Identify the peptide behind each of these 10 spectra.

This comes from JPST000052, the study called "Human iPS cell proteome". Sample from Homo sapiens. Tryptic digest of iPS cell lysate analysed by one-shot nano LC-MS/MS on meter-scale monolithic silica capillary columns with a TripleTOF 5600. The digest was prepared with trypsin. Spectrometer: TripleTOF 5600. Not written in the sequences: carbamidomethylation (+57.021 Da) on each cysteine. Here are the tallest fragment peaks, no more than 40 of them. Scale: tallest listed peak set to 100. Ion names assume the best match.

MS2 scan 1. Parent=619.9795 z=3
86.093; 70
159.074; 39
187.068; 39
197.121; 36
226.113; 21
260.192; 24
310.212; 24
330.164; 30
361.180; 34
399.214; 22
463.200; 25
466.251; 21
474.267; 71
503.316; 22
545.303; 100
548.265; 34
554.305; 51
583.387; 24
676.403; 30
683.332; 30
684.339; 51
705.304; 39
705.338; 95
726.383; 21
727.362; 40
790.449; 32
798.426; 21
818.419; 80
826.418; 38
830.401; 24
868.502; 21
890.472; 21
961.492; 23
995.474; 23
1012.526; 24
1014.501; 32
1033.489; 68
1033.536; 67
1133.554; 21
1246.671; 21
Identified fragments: 361.180 y3+ +EGR, 474.267 y4+ +L, 545.303 y5+ +A, 705.338 y6+ +C, 818.419 y7+ +L, 1033.489 y10+ +GSA, 187.068 b2+ +GE, 159.074 a2+, 310.212 PVI internal
Putative IDs:
- GEETPVIVGSALCALEGR (good)
Explained intensity: 36%; Backbone bonds with an ion: 7 of 17; Organism: Homo sapiens; Residues whose order the peaks leave open: G1-E2, E3-V8, G9-A11, E16-R18

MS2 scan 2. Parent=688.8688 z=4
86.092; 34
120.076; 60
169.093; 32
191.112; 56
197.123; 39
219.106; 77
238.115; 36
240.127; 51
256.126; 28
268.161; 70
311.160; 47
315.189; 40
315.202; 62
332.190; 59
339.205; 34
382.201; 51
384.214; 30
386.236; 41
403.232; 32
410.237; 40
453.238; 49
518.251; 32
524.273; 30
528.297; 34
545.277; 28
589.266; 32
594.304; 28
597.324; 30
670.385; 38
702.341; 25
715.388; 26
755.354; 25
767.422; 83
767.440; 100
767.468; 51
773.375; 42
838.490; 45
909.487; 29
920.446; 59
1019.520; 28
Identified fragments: 315.202 y3+ +PAK, 386.236 y4+ +A, 670.385 y8+, 767.440 y9+ +P, 838.490 y10+ +A, 403.232 b4+, 518.251 b5+ +D, 702.341 b7+ +PS, 773.375 b8+ +A, 920.446 b9+ +F, 1019.520 b10+ +V, 238.115 PSA-H2O internal, 256.126 PSA internal, 410.237 PVAAA internal
Putative IDs:
- AFLADPSAFVAAAPVAAATTAAPAAAAAPAK (good)
Explained intensity: 35%; Backbone bonds with an ion: 11 of 30; Organism: Homo sapiens; Residues whose order the peaks leave open: A1-A4, P6-S7, A11-A21, P29-K31

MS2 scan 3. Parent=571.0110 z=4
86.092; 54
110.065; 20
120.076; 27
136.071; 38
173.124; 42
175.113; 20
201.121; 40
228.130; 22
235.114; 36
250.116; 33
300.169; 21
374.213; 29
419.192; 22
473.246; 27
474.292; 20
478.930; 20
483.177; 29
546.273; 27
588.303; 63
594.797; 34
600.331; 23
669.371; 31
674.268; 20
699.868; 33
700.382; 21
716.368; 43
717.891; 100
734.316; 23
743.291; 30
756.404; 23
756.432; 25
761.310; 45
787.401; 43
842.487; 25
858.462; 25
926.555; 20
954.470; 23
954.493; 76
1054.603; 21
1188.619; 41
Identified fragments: 374.213 y3+ +AQR, 588.303 y5+ +DV, 716.368 y6+ +Q, 787.401 y7+ +A, 674.268 b6+, 761.310 b7+ +S, 954.493 y9-NH3+, 743.291 b7-H2O+, 419.192 SPYA internal
Putative IDs:
- ADRDESSPYAAM(+15.99)LAAQDVAQR (good)
Explained intensity: 28%; Backbone bonds with an ion: 6 of 20; Organism: Homo sapiens; Residues whose order the peaks leave open: A1-S6, P8-A14, D17-V18, A19-R21

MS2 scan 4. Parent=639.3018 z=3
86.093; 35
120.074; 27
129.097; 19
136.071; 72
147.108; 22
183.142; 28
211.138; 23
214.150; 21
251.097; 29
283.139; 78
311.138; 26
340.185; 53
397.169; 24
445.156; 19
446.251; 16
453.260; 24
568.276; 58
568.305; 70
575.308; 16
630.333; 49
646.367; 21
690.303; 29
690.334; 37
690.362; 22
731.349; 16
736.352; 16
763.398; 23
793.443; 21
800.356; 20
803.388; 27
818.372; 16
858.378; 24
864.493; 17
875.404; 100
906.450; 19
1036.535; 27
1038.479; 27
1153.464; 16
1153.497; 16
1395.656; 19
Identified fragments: 575.308 y5+, 690.334 y6+ +D, 875.404 y8+ +GQ, 1038.479 y9+ +Y, 1153.497 y10+ +D, 803.388 y14++, 311.138 b2+ +FY, 763.398 b6+, 858.378 y8-NH3+, 283.139 a2+, 340.185 PLE internal, 445.156 DEEA internal, 86.093 immonium L/I
Putative IDs:
- FYPLEIDYGQDEEAVK (good)
Explained intensity: 39%; Backbone bonds with an ion: 6 of 15; Organism: Homo sapiens; Residues whose order the peaks leave open: F1-Y2, P3-I6, G9-Q10, E12-K16

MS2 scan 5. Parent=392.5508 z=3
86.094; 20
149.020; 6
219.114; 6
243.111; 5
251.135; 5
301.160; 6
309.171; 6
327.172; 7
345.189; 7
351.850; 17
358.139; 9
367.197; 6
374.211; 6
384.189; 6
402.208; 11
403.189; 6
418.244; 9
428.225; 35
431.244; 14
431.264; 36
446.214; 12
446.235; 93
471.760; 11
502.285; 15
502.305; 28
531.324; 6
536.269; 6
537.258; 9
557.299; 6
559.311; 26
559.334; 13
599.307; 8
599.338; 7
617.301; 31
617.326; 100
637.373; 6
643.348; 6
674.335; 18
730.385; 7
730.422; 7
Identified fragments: 431.264 y4+, 502.305 y5+ +A, 617.326 y6+ +D, 309.171 y6++, 730.422 y7+ +L, 345.189 b3+ +RST, 446.235 b4+ +T, 559.311 b5+ +L, 674.335 b6+ +D, 599.307 y6-H2O+, 327.172 b3-H2O+, 428.225 b4-H2O+, 418.244 a4+, 531.324 a5+, 243.111 AGN internal, 358.139 DAGN internal, 86.094 immonium L/I
Putative IDs:
- RSTTLDAGNIK (firm)
Explained intensity: 66%; Backbone bonds with an ion: 5 of 10; Organism: Homo sapiens; Residues whose order the peaks leave open: R1-T3, G8-K11

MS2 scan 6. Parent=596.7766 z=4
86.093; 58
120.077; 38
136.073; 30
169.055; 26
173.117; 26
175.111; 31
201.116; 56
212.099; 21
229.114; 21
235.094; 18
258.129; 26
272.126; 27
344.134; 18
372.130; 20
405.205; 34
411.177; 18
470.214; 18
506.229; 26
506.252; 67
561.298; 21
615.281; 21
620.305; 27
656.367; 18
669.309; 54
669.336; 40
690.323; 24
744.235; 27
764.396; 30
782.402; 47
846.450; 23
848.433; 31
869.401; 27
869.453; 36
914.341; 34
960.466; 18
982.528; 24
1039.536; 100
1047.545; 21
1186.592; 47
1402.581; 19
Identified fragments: 405.205 y3+ +TER, 506.252 y4+ +T, 669.309 y5+ +Y, 782.402 y6+ +L, 869.453 y7+ +S, 982.528 y8+ +L, 1039.536 y9+ +G, 1186.592 y10+ +F, 1402.581 b13+, 764.396 y6-H2O+, 372.130 PNC internal, 86.093 immonium L/I, 120.077 immonium F, 136.073 immonium Y
Putative IDs:
- ANPDPNCCLGVFGLSLYTTER (good)
Explained intensity: 48%; Backbone bonds with an ion: 8 of 20; Organism: Homo sapiens; Residues whose order the peaks leave open: A1-V11, T19-R21

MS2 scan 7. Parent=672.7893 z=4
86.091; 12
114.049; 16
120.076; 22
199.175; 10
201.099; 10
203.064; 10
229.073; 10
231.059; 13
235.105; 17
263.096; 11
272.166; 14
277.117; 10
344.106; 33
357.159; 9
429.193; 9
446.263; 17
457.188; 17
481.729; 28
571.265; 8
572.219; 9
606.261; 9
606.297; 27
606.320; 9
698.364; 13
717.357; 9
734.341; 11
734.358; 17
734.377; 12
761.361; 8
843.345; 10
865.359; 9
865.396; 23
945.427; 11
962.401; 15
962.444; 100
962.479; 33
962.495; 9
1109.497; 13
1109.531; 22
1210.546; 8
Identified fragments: 446.263 y4+, 606.297 y5+ +C, 734.358 y6+ +Q, 865.396 y7+ +M, 962.444 y8+ +P, 481.729 y8++, 1109.531 y9+ +F, 1210.546 y10+ +T, 344.106 b3+ +(+42.01)-ADD, 457.188 b4+ +L, 572.219 b5+ +D, 945.427 y8-NH3+, 429.193 a4+, 203.064 DD-CO internal, 231.059 DD internal, 277.117 FE internal, 357.159 PMQ internal
Putative IDs:
- (+42.01)-ADDLDFETGDAGASATFPMQCSALR (good)
Explained intensity: 56%; Backbone bonds with an ion: 10 of 24; Residues whose order the peaks leave open: A1-D3, F6-A15, S22-R25

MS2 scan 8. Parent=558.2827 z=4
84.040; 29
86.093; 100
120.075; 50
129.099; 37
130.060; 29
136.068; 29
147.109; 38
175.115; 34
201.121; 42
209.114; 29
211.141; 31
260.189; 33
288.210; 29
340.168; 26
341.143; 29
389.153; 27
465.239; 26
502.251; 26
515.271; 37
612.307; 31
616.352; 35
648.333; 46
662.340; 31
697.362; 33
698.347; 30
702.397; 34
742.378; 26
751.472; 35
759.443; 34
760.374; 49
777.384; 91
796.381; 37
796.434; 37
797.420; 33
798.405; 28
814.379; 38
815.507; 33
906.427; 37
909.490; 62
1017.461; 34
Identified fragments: 648.333 y5+, 777.384 y6+ +E, 906.427 y7+ +E, 697.362 b6+, 796.434 b7+ +V, 909.490 b8+ +L, 1017.461 y8-NH3+, 340.168 b6-H2O++, 201.121 a2+, 389.153 DCL internal
Putative IDs:
- DLKPENVLLSSQEEDCLIK (good)
Explained intensity: 29%; Backbone bonds with an ion: 6 of 18; Organism: Homo sapiens; Residues whose order the peaks leave open: D1-N6, L9-Q12, D15-K19

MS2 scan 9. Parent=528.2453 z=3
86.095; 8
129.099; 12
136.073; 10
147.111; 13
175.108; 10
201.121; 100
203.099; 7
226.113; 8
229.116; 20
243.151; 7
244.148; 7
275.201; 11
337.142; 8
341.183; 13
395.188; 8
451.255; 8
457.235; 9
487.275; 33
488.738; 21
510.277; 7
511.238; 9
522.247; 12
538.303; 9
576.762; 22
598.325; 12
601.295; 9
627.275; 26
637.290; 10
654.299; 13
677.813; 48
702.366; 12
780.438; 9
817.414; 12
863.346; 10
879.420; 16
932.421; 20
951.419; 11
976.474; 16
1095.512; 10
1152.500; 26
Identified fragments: 147.111 y1+ +K, 275.201 y2+ +K, 487.275 y4+ +PD, 244.148 y4++, 702.366 y6+ +SQ, 817.414 y7+ +D, 932.421 y8+ +D, 1095.512 y9+ +Y, 1152.500 y10+ +G, 576.762 y10++, 627.275 y11++ +T, 677.813 y12++ +T, 229.116 b2+ +DL, 598.325 y5-NH3+, 863.346 b8-H2O+, 201.121 a2+, 522.247 parent-H2O+++, 175.108 TT-CO internal, 203.099 TT internal, 86.095 immonium L/I, 136.073 immonium Y
Putative IDs:
- DLTTGYDDSQPDKK (firm)
Explained intensity: 68%; Backbone bonds with an ion: 10 of 13; Organism: Homo sapiens; Residues whose order the peaks leave open: D1-L2, S9-Q10, P11-D12

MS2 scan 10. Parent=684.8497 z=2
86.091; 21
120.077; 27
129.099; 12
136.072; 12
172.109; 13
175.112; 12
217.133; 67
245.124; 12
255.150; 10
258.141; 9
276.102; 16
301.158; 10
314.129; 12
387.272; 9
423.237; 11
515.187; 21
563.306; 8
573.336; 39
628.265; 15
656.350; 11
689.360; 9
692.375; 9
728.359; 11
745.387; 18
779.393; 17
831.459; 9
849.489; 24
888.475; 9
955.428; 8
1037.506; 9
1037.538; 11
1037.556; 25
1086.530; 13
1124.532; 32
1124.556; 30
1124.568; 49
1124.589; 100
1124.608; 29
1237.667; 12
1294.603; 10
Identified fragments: 387.272 y3+ +IVR, 573.336 y5+ +GE, 849.489 y7+ +YL, 1037.538 y9+ +GM, 1124.568 y10+ +S, 1237.667 y11+ +I, 831.459 y7-H2O+, 217.133 a2+, 276.102 SGM internal
Putative IDs:
- MISGMYLGEIVR (firm)
Explained intensity: 30%; Backbone bonds with an ion: 6 of 11; Residues whose order the peaks leave open: G4-M5, Y6-L7, G8-E9, I10-R12